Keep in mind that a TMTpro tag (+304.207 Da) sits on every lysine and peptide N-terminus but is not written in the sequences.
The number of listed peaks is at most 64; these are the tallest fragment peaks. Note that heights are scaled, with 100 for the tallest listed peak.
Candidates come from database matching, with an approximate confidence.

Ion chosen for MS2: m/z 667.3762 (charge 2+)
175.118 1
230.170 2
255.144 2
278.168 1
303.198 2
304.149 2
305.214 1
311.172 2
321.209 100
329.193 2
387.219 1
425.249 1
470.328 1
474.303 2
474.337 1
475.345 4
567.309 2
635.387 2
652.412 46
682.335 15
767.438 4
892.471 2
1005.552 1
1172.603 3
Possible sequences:
- FDDPLLGPR: very strong, 99%
Theoretical neutral mass: 1332.7362 Da | Precursor mass error: +1.2 ppm | Share of listed intensity explained: 40% | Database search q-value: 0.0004 | Measured neutral mass: 1332.738 Da
Annotation:
- y6, 652.412
- b3, 682.335
- y7, 767.438
- b5, 892.471
- y2-NH3, 255.144
- b2, 567.309
- y6-NH3, 635.387
- y3, 329.193
- y1, 175.118
- tag ion, 305.214
- b6, 1005.552
- y4-NH3, 425.249

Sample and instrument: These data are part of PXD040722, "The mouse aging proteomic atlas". Derived from Mus musculus. Conditions of this sample: strain: C57BL/6J; genotype: wild type; mixed in run: ages 6, 15, 24 and 30 months. Proteins were cut into peptides with trypsin. Measurements were performed with Orbitrap Fusion Lumos as the instrument.